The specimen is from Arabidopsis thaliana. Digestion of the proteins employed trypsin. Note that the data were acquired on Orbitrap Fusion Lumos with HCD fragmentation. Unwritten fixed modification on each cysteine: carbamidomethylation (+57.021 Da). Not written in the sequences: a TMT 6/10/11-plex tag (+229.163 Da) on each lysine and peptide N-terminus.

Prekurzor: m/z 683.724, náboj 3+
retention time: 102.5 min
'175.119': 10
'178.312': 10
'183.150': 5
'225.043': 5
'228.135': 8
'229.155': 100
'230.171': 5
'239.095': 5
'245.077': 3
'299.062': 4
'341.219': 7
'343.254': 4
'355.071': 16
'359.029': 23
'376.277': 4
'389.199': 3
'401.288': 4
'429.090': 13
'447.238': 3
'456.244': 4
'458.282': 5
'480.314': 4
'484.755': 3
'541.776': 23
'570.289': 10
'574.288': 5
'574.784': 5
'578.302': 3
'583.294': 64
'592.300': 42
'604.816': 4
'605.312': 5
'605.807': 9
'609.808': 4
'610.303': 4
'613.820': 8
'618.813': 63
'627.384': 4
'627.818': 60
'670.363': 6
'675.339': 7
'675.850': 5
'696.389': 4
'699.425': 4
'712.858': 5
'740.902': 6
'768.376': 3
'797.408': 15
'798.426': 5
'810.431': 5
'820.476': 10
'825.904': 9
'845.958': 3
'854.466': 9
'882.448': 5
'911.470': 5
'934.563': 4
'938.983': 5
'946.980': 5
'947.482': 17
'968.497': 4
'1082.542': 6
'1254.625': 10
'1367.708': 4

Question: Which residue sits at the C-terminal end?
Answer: L/I = leucine or isoleucine.

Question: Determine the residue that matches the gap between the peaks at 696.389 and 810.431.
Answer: Observed 114.042, residue mass 114.043, matched to asparagine (N).

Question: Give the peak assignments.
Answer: 228.135 -> LN internal; 229.155 -> y2; 230.171 -> cleaved tag; 341.219 -> ILN internal; 343.254 -> b1; 447.238 -> b6-H2O++; 456.244 -> b6++; 480.314 -> b2; 484.755 -> b7++; 541.776 -> b8++; 583.294 -> b9-H2O++; 592.300 -> b9++; 618.813 -> b10-H2O++; 627.818 -> b10++; 675.850 -> b11-NH3++; 696.389 -> b4; 740.902 -> b12++; 810.431 -> b5; 845.958 -> b14-NH3++; 854.466 -> b14++; 968.497 -> b7; 1082.542 -> b8; 1254.625 -> b10; 1367.708 -> b11

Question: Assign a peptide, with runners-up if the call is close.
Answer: IHSENTGNTAILNLLPL (99%)

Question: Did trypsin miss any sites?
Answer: Missed cleavages: none.

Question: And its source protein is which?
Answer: Large ribosomal subunit protein uL10y (RPP0B, Q42112), residues 67 to 83 (not unique: other genes encoding it, 1).